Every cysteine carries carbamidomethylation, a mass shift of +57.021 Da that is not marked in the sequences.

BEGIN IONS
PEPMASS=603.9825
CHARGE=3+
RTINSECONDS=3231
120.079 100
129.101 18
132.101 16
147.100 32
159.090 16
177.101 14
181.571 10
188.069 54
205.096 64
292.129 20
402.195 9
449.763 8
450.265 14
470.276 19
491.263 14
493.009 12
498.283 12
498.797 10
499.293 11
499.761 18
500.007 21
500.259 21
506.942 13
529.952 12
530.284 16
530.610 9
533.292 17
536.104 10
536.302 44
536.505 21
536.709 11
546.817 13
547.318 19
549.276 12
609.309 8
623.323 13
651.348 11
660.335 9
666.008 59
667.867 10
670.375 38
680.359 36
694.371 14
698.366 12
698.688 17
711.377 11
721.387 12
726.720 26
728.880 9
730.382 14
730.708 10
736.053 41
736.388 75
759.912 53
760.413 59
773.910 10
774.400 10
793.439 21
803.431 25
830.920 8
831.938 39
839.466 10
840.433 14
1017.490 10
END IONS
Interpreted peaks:
132.101: y1
533.292: y5
680.359: y6
793.439: y7
667.867: y12++
711.377: y13++
759.912: y14++
506.942: y14+++
803.431: y15++
831.938: y16++
205.096: b2
292.129: b3
1017.490: b10
694.371: b13-H2O++
830.920: b16-H2O++
177.101: a2
402.195: int. KDSA
120.079: imm(F)
760.413: y14++ iso1
Peptide call: FGSPSGQKDLLFKDSAI, secure
Modifications: none
Monoisotopic mass: 1808.9309 Da
Error: -2.9 ppm
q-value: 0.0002
Protein: Lactotransferrin (LTF, P02788)
Location: 308-324
Organism: Homo sapiens

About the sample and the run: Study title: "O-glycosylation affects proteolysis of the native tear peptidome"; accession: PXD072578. The sample analysed here came from Homo sapiens. Experimental condition: material: tear fluid; extract: endogenous peptides (10 kDa filtrate). Protease: none. For these measurements the instrument was Orbitrap Eclipse and fragmentation was done by HCD.